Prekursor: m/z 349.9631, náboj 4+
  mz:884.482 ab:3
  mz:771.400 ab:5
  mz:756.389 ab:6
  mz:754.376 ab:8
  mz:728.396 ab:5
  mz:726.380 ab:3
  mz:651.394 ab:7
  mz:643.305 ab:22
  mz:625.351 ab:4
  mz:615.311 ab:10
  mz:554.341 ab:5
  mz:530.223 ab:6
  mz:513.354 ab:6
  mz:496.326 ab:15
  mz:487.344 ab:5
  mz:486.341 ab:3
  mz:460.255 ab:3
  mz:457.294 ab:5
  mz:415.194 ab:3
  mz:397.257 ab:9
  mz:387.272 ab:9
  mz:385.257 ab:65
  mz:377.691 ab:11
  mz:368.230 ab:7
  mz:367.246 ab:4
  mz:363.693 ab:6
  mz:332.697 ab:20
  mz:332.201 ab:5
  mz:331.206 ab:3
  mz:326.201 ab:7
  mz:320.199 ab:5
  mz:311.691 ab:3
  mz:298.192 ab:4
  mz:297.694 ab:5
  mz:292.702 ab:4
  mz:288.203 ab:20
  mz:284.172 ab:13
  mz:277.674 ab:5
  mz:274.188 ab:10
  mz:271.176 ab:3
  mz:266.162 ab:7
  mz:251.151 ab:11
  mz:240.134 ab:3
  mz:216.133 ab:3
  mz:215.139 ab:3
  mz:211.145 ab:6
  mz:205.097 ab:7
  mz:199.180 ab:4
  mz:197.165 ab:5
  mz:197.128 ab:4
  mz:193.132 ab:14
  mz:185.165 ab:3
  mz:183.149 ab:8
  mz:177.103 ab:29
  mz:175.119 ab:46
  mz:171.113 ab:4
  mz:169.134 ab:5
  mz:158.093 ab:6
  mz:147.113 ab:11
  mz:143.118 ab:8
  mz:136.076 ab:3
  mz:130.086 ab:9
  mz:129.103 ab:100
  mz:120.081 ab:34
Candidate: KLDREEIKPIR
Confidence: confident, 99%
PTMs: none
Molecular formula: C61H109N19O18
Calculated monoisotopic mass: 1395.8198 Da
Precursor error: +2.5 ppm
Cleavages seen: 5 of 10
Protein's organism: Homo sapiens
Interpreted peaks: y1 +R at 175.119 | y2 +I at 288.203 | y3 +P at 385.257 | y3^2+ at 193.132 | y4 +K at 513.354 | b6 at 771.400 | b7 +I at 884.482 | y1-17 at 158.093 | y2-17 at 271.176 | y3-18 at 367.246 | y3-17 at 368.230 | y4-17 at 496.326 | b6-17 at 754.376 | b6-17^2+ at 377.691 | internal REE at 415.194 | internal DREE at 530.223

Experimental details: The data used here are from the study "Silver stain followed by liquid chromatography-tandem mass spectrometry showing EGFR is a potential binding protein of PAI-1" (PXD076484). Species: Homo sapiens. Experimental condition: strain: Panc-1; material: pancreatic ductal adenocarcinoma cells; treatment: pull-down with bait Flag-PAI-1; extract: anti-Flag immunoprecipitate. Proteins were cut into peptides with trypsin. Fragmentation by HCD; spectra measured on Q Exactive Plus.